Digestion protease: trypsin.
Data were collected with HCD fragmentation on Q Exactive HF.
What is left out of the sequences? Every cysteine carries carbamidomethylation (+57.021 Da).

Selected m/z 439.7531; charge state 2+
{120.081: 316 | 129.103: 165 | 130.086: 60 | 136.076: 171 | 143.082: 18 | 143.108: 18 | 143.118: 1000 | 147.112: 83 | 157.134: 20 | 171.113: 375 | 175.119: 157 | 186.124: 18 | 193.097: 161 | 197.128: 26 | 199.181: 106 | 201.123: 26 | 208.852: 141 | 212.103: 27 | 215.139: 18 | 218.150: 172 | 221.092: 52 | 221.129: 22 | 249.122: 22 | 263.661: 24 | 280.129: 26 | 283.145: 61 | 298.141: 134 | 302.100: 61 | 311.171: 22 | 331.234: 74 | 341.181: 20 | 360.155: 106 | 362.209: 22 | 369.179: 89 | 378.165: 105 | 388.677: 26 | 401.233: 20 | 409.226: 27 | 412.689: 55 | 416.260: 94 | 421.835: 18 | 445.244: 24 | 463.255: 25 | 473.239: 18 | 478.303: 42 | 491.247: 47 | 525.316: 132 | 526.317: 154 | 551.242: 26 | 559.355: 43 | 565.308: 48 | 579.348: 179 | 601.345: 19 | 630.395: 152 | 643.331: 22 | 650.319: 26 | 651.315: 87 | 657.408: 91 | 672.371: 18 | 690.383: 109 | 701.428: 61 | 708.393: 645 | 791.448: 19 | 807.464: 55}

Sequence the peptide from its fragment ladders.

Neutral precursor mass: 877.492 Da, from m/z 439.7531 at charge 2+.

Reading from the C-terminal end, the y series starts at water plus a proton (19.018):
y1 147.112: +128.094 = K
y2 218.150: +71.038 = A
y3 331.234: +113.084 = L/I
y4 478.303: +147.069 = F
y5 579.348: +101.045 = T
y6 708.393: +129.045 = E
y7 807.464: +99.071 = V
Step from the final y ion to the whole peptide (MH+): 71.03 = A

The sequence assigned to this spectrum is AVETFIAK, and its computed mass is 877.491 Da. Note that the steps do not separate L from I.

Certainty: 99%
Interpreted peaks: [(147.112, "y1"), (218.150, "y2"), (331.234, "y3"), (478.303, "y4"), (579.348, "y5"), (708.393, "y6"), (807.464, "y7"), (171.113, "b2"), (129.103, "y1-H2O"), (130.086, "y1-NH3"), (201.123, "y2-NH3"), (690.383, "y6-H2O"), (143.118, "a2"), (221.129, "int TF-CO"), (249.122, "int TF"), (360.155, "int ETF-H2O"), (362.209, "int TFI"), (378.165, "int ETF"), (491.247, "int ETFI"), (120.081, "immonium F")]